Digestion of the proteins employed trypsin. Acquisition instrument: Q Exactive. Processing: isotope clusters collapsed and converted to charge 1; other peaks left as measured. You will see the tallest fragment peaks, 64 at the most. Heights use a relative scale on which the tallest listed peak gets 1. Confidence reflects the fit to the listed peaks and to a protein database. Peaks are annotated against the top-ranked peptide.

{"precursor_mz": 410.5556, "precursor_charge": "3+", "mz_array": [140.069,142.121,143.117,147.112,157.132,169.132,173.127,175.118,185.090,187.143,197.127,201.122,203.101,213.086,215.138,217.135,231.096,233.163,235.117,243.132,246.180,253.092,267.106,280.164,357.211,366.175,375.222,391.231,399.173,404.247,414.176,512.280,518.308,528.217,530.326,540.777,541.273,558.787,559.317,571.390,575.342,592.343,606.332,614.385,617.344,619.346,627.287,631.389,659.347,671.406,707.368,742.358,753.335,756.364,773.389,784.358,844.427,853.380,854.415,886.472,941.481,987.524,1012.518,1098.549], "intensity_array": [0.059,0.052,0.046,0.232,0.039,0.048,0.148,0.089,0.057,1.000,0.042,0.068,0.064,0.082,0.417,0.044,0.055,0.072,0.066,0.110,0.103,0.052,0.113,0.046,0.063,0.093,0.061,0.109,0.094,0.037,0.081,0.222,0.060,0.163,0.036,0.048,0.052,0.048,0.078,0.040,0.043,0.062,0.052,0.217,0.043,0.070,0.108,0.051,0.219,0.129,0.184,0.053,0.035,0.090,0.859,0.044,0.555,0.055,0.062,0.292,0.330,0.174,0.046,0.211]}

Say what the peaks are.
y(6) (773.389), a(2) (215.138), y(7) (886.472), y(1) (147.112), y(4) (512.280), y(5) (659.347), y(9)-H2O (1098.549), y(8) (987.524), int(NFHE) (528.217), b(2) (243.132), y(2) (246.180), int(NFH) (399.173), int(HEV) (366.175), y(6)-NH3 (756.364), int(FHE) (414.176), y(3)-H2O (357.211), y(3) (375.222), y(9)++ (558.787)

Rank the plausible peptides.
IETINFHEVK [confident]